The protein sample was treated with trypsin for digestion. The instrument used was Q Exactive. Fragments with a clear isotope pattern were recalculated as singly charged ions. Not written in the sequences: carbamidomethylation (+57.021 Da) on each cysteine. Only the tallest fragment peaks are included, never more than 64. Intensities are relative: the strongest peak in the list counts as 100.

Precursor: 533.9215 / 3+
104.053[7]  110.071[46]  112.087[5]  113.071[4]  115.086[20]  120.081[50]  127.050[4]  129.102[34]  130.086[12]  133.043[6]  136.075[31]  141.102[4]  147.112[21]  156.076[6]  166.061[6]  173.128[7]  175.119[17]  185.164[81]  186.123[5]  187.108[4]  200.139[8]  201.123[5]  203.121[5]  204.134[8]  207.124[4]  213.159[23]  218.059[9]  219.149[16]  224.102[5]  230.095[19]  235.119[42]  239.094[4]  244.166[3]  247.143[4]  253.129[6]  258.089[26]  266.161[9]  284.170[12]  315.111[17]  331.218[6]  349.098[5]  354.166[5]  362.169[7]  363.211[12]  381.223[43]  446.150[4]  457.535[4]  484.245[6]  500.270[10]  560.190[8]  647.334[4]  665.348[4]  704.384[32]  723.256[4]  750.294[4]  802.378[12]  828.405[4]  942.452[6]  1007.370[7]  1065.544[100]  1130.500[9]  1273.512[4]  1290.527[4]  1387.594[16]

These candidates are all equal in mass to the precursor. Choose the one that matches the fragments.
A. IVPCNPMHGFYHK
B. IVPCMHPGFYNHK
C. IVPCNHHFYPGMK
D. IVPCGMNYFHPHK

D - IVPCGMNYFHPHK.

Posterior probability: 0.99
Marked peaks:
147.112: y1
284.170: y2
381.223: y3
665.348: y5
828.405: y6
942.452: y7
1130.500: y9
1290.527: y10
1387.594: y11
213.159: b2
129.102: y1-H2O
130.086: y1-NH3
266.161: y2-H2O
363.211: y3-H2O
500.270: y4-H2O
1273.512: y10-NH3
185.164: a2
207.124: int(HP-CO)
218.059: int(CG)
230.095: int(PC-CO)
235.119: int(HP)
258.089: int(PC)
315.111: int(PCG)
349.098: int(CGM)
446.150: int(PCGM)
560.190: int(PCGMN)
723.256: int(PCGMNY)
104.053: M immonium
110.071: H immonium
120.081: F immonium
133.043: C(cam) immonium
136.075: Y immonium